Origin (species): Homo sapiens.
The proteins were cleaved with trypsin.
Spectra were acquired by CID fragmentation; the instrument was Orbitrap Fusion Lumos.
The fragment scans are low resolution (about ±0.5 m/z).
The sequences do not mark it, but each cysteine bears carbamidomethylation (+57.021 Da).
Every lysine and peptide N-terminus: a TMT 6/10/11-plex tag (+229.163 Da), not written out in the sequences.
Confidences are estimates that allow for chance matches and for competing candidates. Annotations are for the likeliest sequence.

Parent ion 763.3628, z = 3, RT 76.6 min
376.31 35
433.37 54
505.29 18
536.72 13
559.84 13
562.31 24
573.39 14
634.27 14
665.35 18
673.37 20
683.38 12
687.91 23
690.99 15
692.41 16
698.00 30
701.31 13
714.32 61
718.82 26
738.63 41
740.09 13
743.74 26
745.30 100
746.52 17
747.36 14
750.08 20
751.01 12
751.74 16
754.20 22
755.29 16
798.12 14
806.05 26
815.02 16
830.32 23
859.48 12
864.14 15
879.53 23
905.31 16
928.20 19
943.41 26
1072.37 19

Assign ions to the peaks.
y1 +K 376.31
y2 +G 433.37
y3 +E 562.31
b3 +MVI 573.39
b4 +Q 701.31
b5 +E 830.32
b6 +I 943.41
b7 +E 1072.37
b7^2+ 536.72
b12^2+ 864.14
b13^2+ +E 928.20
y8-H3PO4^2+ 559.84
y11-H3PO4^2+ 745.30
b4-H2O 683.38
b12-H3PO4^2+ 815.02
b13-H3PO4^2+ 879.53

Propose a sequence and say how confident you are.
{"MVIQEIENS(ph)EDEEGK": 0.99}

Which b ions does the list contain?
b3, b4, b5, b6, b7, b12 and b13.

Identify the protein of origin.
Sperm-associated antigen 1 (SPAG1, Q07617), residues 339 to 353.

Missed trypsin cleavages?
None were missed.

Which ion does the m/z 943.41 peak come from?
You are looking at b6 at m/z 943.41, which corresponds to the first 6 residues (MVIQEI), charge 1+.